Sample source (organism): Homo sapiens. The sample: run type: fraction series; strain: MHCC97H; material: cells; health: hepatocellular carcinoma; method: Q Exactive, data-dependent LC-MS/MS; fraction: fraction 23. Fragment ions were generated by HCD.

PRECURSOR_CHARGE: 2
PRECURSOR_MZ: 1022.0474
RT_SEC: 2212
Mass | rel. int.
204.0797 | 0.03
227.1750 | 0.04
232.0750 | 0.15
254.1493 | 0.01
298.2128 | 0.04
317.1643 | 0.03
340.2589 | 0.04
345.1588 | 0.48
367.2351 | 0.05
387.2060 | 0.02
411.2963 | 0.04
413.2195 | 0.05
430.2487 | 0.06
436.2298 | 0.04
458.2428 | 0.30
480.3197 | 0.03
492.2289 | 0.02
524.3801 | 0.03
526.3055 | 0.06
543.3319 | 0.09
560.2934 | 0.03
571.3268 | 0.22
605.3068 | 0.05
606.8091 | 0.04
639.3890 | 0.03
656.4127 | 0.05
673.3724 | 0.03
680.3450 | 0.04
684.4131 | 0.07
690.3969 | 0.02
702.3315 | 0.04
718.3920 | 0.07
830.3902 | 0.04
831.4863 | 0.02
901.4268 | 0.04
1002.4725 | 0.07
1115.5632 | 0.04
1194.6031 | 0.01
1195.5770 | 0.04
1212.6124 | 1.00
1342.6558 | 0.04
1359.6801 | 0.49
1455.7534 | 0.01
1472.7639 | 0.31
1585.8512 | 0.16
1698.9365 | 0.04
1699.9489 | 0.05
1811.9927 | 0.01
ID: C(+57.02)ALLLLFPLTAQHENFR
Certainty: 0.99
Modified residues: carbamidomethylation on C1
Chemical formula: C94H147N25O24S
Calculated mass: 2042.0772 Da
Precursor mass error: +1.5 ppm
Explained intensity: 89%
Cleavages seen: 12 of 16
Stretches of unproven order: C1-A2, H13-E14, N15-R17
Fragment annotation: y3 +NFR 436.2298, y5 +HE 702.3315, y6 +Q 830.3902, y7 +A 901.4268, y8 +T 1002.4725, y9 +L 1115.5632, y10 +P 1212.6124, y10^2 606.8091, y11 +F 1359.6801, y11^2 680.3450, y12 +L 1472.7639, y13 +L 1585.8512, y14 +L 1698.9365, b2 +C(+57.02)A 232.0750, b3 +L 345.1588, b4 +L 458.2428, b5 +L 571.3268, b6 +L 684.4131, b7 +F 831.4863, y10-18 1194.6031, y10-17 1195.5770, y11-17 1342.6558, a2 204.0797, a3 317.1643, a4 430.2487, a5 543.3319, a6 656.4127, int LL 227.1750, int ALL 298.2128, int LLL 340.2589, int ALLL 411.2963, y14 M+1 1699.9489